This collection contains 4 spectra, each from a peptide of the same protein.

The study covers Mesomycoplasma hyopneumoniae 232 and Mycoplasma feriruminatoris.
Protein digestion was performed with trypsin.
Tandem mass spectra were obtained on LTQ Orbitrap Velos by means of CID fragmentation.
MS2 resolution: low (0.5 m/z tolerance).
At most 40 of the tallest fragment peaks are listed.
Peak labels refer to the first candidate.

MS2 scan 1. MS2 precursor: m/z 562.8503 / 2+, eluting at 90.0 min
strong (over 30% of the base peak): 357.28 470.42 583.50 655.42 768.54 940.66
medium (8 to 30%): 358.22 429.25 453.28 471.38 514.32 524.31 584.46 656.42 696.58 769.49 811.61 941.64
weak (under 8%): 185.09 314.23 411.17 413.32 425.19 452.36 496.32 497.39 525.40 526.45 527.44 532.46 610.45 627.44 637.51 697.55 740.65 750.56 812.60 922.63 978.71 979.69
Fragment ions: 357.28 y3; 470.42 y4; 583.50 y5; 696.58 y6; 811.61 y7; 940.66 y8; 527.44 y9++; 185.09 b2; 314.23 b3; 429.25 b4; 655.42 b6; 768.54 b7; 978.71 b9; 452.36 y4-H2O; 922.63 y8-H2O; 411.17 b4-H2O; 524.31 b5-H2O; 637.51 b6-H2O; 750.56 b7-H2O; 514.32 a5; 627.44 a6; 358.22 y3 M+1; 471.38 y4 M+1; 525.40 b5-H2O M+1; 584.46 y5 M+1; 656.42 b6 M+1; 697.55 y6 M+1; 769.49 b7 M+1; 812.60 y7 M+1; 941.64 y8 M+1; 979.69 b9 M+1
Proposed peptide: AIEDLILPLK (confident)

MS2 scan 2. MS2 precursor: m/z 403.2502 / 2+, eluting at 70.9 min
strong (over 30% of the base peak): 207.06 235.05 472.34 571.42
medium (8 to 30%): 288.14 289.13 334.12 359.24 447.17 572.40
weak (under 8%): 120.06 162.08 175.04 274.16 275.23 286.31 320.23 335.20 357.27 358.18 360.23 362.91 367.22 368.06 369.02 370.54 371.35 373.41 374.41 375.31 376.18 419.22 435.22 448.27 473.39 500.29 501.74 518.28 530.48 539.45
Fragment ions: 175.04 y1; 288.14 y2; 359.24 y3; 472.34 y4; 571.42 y5; 235.05 b2; 334.12 b3; 447.17 b4; 518.28 b5; 500.29 b5-H2O; 207.06 a2; 419.22 a4; 120.06 Imm-F; 360.23 y3 M+1; 448.27 b4 M+1; 473.39 y4 M+1; 572.40 y5 M+1
Proposed peptide: SFVLAIR (confident)

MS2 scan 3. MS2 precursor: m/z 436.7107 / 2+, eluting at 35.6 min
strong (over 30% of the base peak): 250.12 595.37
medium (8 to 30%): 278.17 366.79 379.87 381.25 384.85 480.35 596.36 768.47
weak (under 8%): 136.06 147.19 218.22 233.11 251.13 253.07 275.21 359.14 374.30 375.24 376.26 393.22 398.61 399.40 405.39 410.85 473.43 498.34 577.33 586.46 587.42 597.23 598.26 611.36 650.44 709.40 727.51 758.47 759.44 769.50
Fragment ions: 147.19 y1; 218.22 y2; 381.25 y3; 480.35 y4; 595.37 y5; 758.47 y6; 379.87 y6++; 278.17 b2; 393.22 b3; 577.33 y5-H2O; 376.26 b3-NH3; 709.40 b6-NH3; 250.12 a2; 136.06 Imm-Y; 596.36 y5 M+1; 759.44 y6 M+1
Proposed peptide: NYDVYAK (confident)

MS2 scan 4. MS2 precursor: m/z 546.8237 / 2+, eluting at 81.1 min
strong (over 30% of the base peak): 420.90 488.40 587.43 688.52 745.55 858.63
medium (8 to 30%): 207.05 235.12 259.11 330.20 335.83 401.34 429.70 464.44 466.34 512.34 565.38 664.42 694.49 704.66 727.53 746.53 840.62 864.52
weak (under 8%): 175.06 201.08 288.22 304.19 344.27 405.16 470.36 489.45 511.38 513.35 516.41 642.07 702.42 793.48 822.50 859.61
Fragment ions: 175.06 y1; 288.22 y2; 401.34 y3; 488.40 y4; 587.43 y5; 688.52 y6; 745.55 y7; 858.63 y8; 235.12 b2; 405.16 b4; 470.36 y4-H2O; 335.83 y6-H2O++; 727.53 y7-H2O; 840.62 y8-H2O; 420.90 y8-H2O++; 464.44 y9-H2O++; 330.20 b3-H2O; 207.05 a2; 664.42 a7; 489.45 y4 M+1; 746.53 y7 M+1; 859.61 y8 M+1
Proposed peptide: FSIGTVSIIR (confident)

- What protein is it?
  ABC transporter permease protein (mhp114, Q601T7, Mesomycoplasma hyopneumoniae).

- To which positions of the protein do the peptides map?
  FSIGTVSIIR (136-145), SFVLAIR (146-152), AIEDLILPLK (175-184), NYDVYAK (263-269).

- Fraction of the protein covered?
  Out of 320 residues, 34; that is 11%.